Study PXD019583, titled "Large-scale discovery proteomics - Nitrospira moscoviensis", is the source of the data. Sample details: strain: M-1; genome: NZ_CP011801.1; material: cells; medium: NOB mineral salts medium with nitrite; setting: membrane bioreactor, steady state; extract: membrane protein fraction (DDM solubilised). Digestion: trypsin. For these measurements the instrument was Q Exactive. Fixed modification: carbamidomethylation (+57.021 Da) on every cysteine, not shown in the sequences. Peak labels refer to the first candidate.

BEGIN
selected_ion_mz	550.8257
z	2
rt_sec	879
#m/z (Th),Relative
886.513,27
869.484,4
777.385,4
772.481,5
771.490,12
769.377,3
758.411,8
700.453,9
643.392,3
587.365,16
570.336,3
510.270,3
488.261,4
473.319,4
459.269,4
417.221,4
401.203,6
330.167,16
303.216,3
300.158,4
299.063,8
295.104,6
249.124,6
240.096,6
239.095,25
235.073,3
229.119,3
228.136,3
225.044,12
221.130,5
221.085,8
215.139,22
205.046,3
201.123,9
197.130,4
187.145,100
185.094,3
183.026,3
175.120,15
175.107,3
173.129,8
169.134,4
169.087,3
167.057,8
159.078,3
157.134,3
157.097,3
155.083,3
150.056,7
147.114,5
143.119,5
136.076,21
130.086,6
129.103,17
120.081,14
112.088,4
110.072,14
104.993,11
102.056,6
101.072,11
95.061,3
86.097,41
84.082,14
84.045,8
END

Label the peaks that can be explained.
187.145 a2 | 86.097 imm L/I | 886.513 y8 | 215.139 b2 | 129.103 y1-H2O | 587.365 y5 | 330.167 b3 | 84.082 imm K-NH3 | 771.490 y7 | 201.123 int(LD-CO) | 700.453 y6 | 130.086 y1-NH3 | 401.203 b4 | 147.114 y1 | 869.484 y8-NH3 | 197.130 b2-H2O | 112.088 imm R-NH3 | 473.319 y4 | 300.158 int(LDA) | 228.136 int(LN) | 570.336 y5-NH3 | 303.216 y2 | 229.119 int(LD)

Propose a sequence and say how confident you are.
TLDALNAVRK (prob. 0.99)

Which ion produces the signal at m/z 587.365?
That peak, m/z 587.365, is y5: the last 5 residues (NAVRK), charge 1+.

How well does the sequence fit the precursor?
The calculated value is m/z 550.8248, and the resulting error is +1.7 ppm.

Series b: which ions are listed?
b2, b3 and b4.